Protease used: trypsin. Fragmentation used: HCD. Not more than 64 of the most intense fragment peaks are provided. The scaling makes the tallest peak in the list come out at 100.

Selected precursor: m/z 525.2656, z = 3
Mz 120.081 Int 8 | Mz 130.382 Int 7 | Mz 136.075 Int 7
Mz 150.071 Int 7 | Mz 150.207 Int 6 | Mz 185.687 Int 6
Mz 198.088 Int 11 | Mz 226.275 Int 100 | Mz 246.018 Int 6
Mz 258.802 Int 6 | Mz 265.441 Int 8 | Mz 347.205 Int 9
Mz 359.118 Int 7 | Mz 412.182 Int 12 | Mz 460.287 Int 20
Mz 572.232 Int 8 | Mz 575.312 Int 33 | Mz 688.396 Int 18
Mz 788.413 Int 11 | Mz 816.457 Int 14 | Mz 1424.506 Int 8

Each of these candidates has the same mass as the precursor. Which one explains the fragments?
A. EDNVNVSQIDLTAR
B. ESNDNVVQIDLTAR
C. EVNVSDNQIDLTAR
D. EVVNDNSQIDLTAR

A; EDNVNVSQIDLTAR. b and y ions that find a matching peak: 7 for A, 5 for B, 5 for C and 5 for D.

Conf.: confident, 99%
Assignments: y3 at 347.205, y4 at 460.287, y5 at 575.312, y6 at 688.396, y7 at 816.457, b3 at 359.118, b5 at 572.232